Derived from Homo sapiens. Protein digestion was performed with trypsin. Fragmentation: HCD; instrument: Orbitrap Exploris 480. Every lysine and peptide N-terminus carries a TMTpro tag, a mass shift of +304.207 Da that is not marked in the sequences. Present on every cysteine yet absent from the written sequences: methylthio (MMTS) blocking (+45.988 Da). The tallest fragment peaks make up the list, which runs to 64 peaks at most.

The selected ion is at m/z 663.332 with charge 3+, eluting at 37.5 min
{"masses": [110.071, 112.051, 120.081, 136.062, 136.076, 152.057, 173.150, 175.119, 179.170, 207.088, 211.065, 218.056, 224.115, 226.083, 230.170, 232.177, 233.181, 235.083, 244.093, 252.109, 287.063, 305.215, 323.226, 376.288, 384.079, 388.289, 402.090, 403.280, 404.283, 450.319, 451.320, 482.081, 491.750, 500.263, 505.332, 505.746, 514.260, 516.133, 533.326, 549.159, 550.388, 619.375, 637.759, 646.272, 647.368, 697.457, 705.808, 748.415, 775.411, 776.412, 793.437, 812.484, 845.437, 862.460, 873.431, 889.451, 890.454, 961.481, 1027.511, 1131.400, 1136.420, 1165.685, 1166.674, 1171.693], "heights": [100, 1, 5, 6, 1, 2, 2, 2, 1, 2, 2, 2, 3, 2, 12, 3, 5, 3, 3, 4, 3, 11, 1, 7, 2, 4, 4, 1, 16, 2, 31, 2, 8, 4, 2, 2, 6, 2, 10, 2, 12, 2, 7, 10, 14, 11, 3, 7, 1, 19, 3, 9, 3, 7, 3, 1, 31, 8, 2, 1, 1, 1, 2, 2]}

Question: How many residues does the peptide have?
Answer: The peptide has 11 residues.

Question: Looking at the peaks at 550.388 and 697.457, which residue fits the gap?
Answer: Gap: 147.069 | Match: phenylalanine (F) | Residue mass: 147.068

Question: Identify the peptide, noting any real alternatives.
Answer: {"VENENHCDFVK": "99%"}

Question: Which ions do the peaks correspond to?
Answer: 110.071 immonium H; 120.081 immonium F; 224.115 int. NH-CO; 226.083 int. EN-H2O; 244.093 int. EN; 252.109 int. NH; 287.063 int. HC; 305.215 cleaved tag; 376.288 a1; 402.090 int. HCD; 404.283 b1; 451.320 y1; 505.332 a2; 505.746 b6-NH3 2+; 514.260 b6 2+; 516.133 int. NHCD; 533.326 b2; 549.159 int. HCDF; 550.388 y2; 619.375 a3; 637.759 b8-NH3 2+; 646.272 b8 2+; 647.368 b3; 697.457 y3; 748.415 a4; 776.412 b4; 812.484 y4; 862.460 a5; 873.431 b5-NH3; 890.454 b5; 961.481 y5; 1027.511 b6

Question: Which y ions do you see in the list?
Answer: y1, y2, y3, y4 and y5.

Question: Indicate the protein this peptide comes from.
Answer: Septin-8 (SEPTIN8, Q92599), residues 265 to 275 (not unique: other genes encoding it, 3).

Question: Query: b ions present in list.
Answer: b1, b2, b3, b4, b5, b6 and b8.